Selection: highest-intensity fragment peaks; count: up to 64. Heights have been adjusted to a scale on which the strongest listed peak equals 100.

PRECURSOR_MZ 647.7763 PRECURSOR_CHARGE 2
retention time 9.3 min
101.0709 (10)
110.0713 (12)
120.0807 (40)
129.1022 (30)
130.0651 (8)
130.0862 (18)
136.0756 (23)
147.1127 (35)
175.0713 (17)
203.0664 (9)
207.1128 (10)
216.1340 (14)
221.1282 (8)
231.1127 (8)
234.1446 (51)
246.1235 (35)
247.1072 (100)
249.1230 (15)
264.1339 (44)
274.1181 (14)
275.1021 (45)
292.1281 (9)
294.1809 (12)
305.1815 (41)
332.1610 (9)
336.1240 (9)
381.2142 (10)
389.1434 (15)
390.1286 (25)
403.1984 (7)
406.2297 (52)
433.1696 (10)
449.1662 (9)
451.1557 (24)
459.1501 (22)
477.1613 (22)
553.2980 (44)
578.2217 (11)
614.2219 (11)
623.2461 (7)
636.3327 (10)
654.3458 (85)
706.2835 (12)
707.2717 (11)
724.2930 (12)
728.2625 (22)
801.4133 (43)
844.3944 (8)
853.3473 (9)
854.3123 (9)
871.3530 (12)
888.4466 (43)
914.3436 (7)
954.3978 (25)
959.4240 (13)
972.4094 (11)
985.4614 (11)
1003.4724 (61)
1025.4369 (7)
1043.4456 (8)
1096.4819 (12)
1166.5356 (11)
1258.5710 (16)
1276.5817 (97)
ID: (-17.03)-QSHDYNWSFK
Est. probability: 0.99
Mods: cyclisation to pyroglutamate on the N-terminus
Calculated monoisotopic mass: 1293.5415 Da
Error: -2.6 ppm
Intensity explained: 21%
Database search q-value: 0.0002
Neutral mass: 1293.538 Da
Peak labels: 101.0709 imm. Q | 110.0713 imm. H | 120.0807 imm. F | 129.1022 y1-H2O | 130.0862 y1-NH3 | 136.0756 imm. Y | 147.1127 y1 | 294.1809 y2 | 332.1610 y5-H2O(2+) | 381.2142 y3 | 449.1662 b7-NH3(2+) | 451.1557 b4 | 614.2219 b5 | 728.2625 b6 | 844.3944 y6 | 914.3436 b7 | 959.4240 y7 | 1096.4819 y8

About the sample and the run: Protease for the digest: trypsin. MS used: Orbitrap Fusion Lumos.